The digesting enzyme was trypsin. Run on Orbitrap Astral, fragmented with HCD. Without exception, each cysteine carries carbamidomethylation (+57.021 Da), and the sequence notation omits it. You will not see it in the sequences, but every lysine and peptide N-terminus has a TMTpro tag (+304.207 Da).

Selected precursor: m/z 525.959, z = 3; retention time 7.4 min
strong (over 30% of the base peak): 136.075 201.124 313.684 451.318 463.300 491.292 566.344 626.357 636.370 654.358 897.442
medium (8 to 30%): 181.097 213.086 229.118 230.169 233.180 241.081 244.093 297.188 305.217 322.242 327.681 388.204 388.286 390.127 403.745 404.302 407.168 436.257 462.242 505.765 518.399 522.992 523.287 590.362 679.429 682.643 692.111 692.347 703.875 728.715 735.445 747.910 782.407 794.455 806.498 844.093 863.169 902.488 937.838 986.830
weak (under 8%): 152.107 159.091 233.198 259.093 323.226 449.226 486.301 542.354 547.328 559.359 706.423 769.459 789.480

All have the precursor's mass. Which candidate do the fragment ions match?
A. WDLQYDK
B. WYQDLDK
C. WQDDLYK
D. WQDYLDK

Answer: B (WYQDLDK). b and y ion matches: 3 for A, 8 for B, 2 for C and 5 for D.

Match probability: 99%
Ion assignments:
* 491.292 = b1+
* 566.344 = y2+
* 654.358 = b2+
* 451.318 = y1+
* 136.075 = Y immonium
* 626.357 = a2+
* 897.442 = b4+
* 463.300 = a1+
* 794.455 = y4+
* 782.407 = b3+
* 679.429 = y3+
* 159.091 = W immonium